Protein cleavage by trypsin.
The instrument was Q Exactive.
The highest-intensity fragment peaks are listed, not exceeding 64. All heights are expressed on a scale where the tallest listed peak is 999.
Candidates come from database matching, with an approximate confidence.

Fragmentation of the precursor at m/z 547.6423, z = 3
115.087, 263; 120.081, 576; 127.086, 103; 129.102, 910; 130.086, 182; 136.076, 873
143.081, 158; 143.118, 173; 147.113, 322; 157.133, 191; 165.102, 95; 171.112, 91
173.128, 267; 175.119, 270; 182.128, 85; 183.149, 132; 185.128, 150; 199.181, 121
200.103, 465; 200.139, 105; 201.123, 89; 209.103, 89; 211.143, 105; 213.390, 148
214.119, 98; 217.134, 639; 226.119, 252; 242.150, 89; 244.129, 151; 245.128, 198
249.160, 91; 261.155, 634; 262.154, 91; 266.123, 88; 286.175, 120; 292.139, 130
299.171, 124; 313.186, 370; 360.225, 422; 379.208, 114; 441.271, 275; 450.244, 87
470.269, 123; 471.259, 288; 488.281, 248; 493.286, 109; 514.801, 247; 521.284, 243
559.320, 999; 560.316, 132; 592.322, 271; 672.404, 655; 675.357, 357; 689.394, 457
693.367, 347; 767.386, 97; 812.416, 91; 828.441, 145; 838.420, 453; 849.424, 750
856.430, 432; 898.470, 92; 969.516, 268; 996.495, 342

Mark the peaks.
147.113 y1 +K, 261.155 y2 +N, 360.225 y3 +V, 488.281 y4 +Q, 559.320 y5 +A, 672.404 y6 +I, 143.081 b2 +AA, 521.284 b5 +IQH, 592.322 b6 +A, 693.367 b7 +T, 856.430 b8 +Y, 969.516 b9 +I, 129.102 y1-18, 130.086 y1-17, 244.129 y2-17, 470.269 y4-18, 471.259 y4-17, 675.357 b7-18, 838.420 b8-18, 115.087 a2, 493.286 a5, 828.441 a8, 157.133 internal-AI-28, 185.128 internal-AI, 200.103 internal-AQ, 209.103 internal-HA, 214.119 internal-VN, 242.150 internal-IQ, 266.123 internal-QH, 299.171 internal-AQV, 313.186 internal-AIQ, 379.208 internal-IQH, 450.244 internal-AIQH, 136.076 imm Y

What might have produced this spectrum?
AAIQHATYIIAQVNK (0.99)

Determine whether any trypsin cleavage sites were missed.
There are none.

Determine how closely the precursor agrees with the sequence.
Error in ppm: +0.3 (calculated m/z 547.6421).

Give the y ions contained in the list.
y1, y2, y3, y4, y5 and y6.

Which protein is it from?
Acetyl-CoA hydrolase (DPMN_118906, A0A9D4JRH9), residues 176 to 190.